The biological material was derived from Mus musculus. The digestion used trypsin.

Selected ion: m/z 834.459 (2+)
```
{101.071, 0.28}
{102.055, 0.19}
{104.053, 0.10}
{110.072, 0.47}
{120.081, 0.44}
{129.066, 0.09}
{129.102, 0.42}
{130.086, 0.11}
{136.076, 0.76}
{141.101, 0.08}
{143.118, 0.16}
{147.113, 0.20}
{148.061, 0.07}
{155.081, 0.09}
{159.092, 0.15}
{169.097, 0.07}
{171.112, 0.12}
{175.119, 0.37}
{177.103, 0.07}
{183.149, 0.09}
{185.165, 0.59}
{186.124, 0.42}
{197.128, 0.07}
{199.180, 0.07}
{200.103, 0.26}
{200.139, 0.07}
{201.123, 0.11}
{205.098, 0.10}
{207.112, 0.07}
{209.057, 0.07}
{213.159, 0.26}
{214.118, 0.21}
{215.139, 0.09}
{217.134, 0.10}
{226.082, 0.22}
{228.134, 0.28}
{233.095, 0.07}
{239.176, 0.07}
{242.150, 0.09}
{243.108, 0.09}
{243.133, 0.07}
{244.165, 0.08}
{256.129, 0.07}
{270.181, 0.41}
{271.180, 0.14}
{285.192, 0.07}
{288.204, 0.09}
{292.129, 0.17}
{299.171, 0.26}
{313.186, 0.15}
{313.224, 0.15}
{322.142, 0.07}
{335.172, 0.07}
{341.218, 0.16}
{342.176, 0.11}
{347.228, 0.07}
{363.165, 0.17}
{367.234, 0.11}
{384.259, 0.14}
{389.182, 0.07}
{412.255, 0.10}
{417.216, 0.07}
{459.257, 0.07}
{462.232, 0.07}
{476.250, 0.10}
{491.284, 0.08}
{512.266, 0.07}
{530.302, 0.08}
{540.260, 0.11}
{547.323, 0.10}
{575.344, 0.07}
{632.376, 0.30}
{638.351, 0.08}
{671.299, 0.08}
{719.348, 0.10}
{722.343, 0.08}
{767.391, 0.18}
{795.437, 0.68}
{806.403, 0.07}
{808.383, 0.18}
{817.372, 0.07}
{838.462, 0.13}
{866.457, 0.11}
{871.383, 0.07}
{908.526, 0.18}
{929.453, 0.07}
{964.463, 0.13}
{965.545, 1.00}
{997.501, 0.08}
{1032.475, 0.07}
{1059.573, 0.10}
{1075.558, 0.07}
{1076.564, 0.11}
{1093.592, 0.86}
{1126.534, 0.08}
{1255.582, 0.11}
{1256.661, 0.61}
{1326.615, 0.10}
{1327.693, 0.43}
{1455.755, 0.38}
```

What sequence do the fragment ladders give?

With a charge of 2+, the precursor at m/z 834.459 amounts to 1666.903 Da as a neutral molecule.

From the C-terminus, the y series, with water plus one proton (19.018) as its origin:
y1 175.119: +156.101 = R
y2 288.204: +113.085 = L/I
y? 575.344: +287.140 = a gap that could be M + R, or T + W
y? 632.376: +57.032 = G
y? 795.437: +163.061 = Y
y? 908.526: +113.089 = L/I
y? 965.545: +57.019 = G
y? 1093.592: +128.047 = Q
y? 1256.661: +163.069 = Y
y? 1327.693: +71.032 = A
y? 1455.755: +128.062 = a gap that could be Q, or A + G
Remaining mass between the last y ion and MH+: 212.16 = a gap that could be L/I + V

b series, N-terminal end first, starting from the mass of a proton (1.007):
b2 213.159: +212.152 = a gap that could be L/I + V
b3 270.181: +57.022 = G
b4 341.218: +71.037 = A
b5 412.255: +71.037 = A

Together the steps give (212.152 Da)GAAYQGLYG(287.140 Da)LR, with each open stretch written as its mass. I and L are not distinguished.

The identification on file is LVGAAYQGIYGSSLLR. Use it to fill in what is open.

LV weighs 212.152, for the gap of 212.152.
SSL weighs 287.148, for the gap of 287.140.
Peptide mass: 1666.904 Da (calculated).

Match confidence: 0.99
Assignments: y9+ at 965.545 | y10+ at 1093.592 | imm Y at 136.076 | y7+ at 795.437 | y11+ at 1256.661 | a2+ at 185.165 | y12+ at 1327.693 | b3+ at 270.181 | y14+ at 1455.755 | y1+ at 175.119 | y6+ at 632.376 | imm Q at 101.071 | internal VGA at 228.134 | internal QGI at 299.171 | b2+ at 213.159 | internal GAA at 200.103 | y8+ at 908.526 | internal AYQ at 363.165 | internal YQ at 292.129 | b4+ at 341.218 | internal GI-CO at 143.118 | a4+ at 313.224 | y2-NH3+ at 271.180 | y3-NH3+ at 384.259 | internal GI at 171.112 | internal SL at 201.123 | y10-NH3+ at 1076.564 | b5+ at 412.255 | y2+ at 288.204 | internal GA at 129.066 | internal YQGI at 462.232 | b11-H2O+ at 1075.558 | y5+ at 575.344